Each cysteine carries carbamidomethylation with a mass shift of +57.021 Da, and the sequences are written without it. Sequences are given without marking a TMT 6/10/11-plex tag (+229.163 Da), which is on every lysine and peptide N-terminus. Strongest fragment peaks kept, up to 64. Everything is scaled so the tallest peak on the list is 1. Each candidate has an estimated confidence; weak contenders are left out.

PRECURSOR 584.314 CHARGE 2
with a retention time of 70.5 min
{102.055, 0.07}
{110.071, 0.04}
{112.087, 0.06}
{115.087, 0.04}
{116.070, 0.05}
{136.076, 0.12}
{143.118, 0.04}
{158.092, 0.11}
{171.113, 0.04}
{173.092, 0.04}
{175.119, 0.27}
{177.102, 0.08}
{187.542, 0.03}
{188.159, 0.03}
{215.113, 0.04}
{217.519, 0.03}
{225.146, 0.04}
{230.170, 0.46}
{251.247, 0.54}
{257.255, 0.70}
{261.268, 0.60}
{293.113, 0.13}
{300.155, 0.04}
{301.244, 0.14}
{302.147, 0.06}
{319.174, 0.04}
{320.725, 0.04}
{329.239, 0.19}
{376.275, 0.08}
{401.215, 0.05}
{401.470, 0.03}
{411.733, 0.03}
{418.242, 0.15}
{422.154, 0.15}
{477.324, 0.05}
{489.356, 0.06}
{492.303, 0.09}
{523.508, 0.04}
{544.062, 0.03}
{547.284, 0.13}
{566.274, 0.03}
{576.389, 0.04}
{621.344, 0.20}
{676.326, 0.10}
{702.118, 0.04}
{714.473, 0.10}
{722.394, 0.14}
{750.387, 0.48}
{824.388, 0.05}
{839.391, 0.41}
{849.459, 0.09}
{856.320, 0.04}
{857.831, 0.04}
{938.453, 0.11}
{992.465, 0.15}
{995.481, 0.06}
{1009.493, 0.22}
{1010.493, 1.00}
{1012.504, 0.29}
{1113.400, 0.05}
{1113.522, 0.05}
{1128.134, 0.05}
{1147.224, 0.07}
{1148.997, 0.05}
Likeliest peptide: VYEEVSGR
Confidence: 0.99
Modified residues: only the fixed ones; Explained intensity: 40%; Bond coverage: 6 of 7; Residues whose order the peaks leave open: S6-G7
Ions assigned: 102.055 (Imm-E), 112.087 (Imm-R-NH3), 136.076 (Imm-Y), 158.092 (y1-NH3), 175.119 (y1), 215.113 (y2-NH3), 230.170 (intact tag), 301.244 (a1), 302.147 (y3-NH3), 319.174 (y3), 329.239 (b1), 401.215 (y4-NH3), 418.242 (y4), 422.154 (int. YEE), 492.303 (b2), 547.284 (y5), 621.344 (b3), 676.326 (y6), 722.394 (a4), 750.387 (b4), 839.391 (y7), 849.459 (b5)

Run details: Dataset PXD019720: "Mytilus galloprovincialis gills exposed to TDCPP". The specimen is from Mytilus galloprovincialis. Sample conditions: run type: fraction series; material: gills; mixed conditions: control, solvent control (acetone) and TDCPP 10 µg/L at 7 and 28 days; extract: high pH reversed-phase peptide fraction; fraction: fraction 1. The enzyme used for digestion was trypsin. The instrument in this experiment was LTQ Orbitrap Elite.